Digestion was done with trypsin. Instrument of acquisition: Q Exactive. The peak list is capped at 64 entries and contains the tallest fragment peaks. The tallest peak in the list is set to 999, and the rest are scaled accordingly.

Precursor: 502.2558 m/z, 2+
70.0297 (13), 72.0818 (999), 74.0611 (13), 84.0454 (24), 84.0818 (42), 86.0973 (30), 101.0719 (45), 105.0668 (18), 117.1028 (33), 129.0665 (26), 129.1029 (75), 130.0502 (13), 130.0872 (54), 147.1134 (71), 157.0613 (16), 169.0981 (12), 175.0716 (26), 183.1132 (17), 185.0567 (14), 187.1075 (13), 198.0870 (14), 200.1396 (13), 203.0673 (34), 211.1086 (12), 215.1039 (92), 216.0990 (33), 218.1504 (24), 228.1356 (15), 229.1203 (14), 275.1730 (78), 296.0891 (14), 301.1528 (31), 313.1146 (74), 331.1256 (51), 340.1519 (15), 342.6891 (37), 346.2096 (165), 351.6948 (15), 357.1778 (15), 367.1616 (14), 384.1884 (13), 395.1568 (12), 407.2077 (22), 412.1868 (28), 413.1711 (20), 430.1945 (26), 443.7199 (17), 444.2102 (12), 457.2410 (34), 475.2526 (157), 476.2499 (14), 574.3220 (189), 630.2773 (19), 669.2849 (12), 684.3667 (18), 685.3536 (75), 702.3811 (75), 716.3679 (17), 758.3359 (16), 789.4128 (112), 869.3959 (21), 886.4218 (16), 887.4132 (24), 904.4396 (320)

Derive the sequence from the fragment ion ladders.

Precursor m/z 502.2558 at 2+ works out to 1002.497 Da neutral mass.

y series, read from the C-terminus, starting from water plus a proton (19.018):
y1 147.1134: +128.0956 = K
y2 218.1504: +71.0370 = A
y3 275.1730: +57.0226 = G
y4 346.2096: +71.0366 = A
y5 475.2526: +129.0430 = E
y6 574.3220: +99.0694 = V
y7 702.3811: +128.0591 = Q
y8 789.4128: +87.0317 = S
y9 904.4396: +115.0268 = possibly D
Beyond the last y ion, up to the whole peptide (MH+): 99.06 = V

Beginning at a proton (1.007), read the b ions from the N-terminus:
b2 215.1039: +214.0966 = a gap that fits D + V (order open)
b4 430.1945: +215.0906 = a gap that fits N + T, or Q + S (order open)

Partial sequence: V(115.0268 Da)SQVEAGAK.

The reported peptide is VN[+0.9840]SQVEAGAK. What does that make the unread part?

N[+0.9840] weighs 115.027, for the gap of 115.0268.
Calculated mass 1002.498 Da; observed 1002.497 Da.

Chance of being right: 99%
Interpreted peaks: y1 (147.11) | y2 (218.15) | y3 (275.17) | y4 (346.21) | y5 (475.25) | y6 (574.32) | y7 (702.38) | y7^2+ (351.69) | y8 (789.41) | y9 (904.44) | b2 (215.10) | b4 (430.19) | y1-H2O (129.10) | y1-NH3 (130.09) | y2-H2O (200.14) | y5-H2O (457.24) | y7-H2O (684.37) | y7-NH3 (685.35) | y7-H2O^2+ (342.69) | y9-H2O (886.42) | y9-NH3 (887.41) | y9-H2O^2+ (443.72) | y9-NH3^2+ (444.21) | b4-H2O (412.19) | b4-NH3 (413.17) | a2 (187.11) | int(AG) (129.07) | int(N[+0.9840]S-CO) (175.07) | int(N[+0.9840]S-H2O) (185.06) | int(SQ-H2O) (198.09) | int(N[+0.9840]S) (203.07) | int(VE-H2O) (211.11) | int(SQ) (216.10) | int(QV) (228.14) | int(VE) (229.12) | int(N[+0.9840]SQ-H2O) (313.11) | int(N[+0.9840]SQ) (331.13) | int(QVE) (357.18) | Imm-V (72.08) | Imm-E-H2O (84.05) | Imm-K-NH3 (84.08) | Imm-Q (101.07)